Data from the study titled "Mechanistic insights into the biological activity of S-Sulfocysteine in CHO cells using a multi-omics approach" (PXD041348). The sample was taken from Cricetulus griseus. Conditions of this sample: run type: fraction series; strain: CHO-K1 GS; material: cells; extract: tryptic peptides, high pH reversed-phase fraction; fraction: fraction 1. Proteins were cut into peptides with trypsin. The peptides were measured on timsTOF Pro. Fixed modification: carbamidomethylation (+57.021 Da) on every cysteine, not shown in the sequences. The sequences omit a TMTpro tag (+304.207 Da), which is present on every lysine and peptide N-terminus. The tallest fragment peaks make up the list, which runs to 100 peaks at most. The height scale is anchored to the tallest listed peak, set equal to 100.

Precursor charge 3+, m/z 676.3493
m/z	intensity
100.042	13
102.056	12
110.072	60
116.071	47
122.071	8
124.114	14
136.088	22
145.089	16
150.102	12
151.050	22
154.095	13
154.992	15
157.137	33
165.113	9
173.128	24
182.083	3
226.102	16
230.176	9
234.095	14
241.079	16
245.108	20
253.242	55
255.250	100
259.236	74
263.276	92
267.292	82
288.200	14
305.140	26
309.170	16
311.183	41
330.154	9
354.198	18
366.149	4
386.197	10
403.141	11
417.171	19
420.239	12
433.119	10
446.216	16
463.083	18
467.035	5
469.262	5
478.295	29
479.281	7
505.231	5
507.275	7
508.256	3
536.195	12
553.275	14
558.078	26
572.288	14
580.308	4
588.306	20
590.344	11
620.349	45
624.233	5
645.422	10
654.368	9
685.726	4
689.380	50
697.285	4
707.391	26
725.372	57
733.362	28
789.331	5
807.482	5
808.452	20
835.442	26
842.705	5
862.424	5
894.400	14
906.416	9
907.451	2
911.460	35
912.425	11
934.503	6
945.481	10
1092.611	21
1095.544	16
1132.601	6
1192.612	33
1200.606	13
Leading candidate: DSLSQPLAADHQGDLR - 99%
PTMs: only the fixed ones
Theoretical neutral mass: 2026.0404 Da
Explained intensity: 24%
Bonds covered: 9 of 15
Order taken from the database: L7-D10, Q12-D14, L15-R16
Peak labels: 110.072 -> imm(H), 725.372 -> y6, 689.380 -> b4-H2O, 620.349 -> b3, 1192.612 -> y11, 835.442 -> b5, 707.391 -> b4, 588.306 -> y5, 1095.544 -> y10, 894.400 -> y8-NH3, 288.200 -> y2, 420.239 -> b1, 386.197 -> y3-NH3, 507.275 -> b2, 479.281 -> a2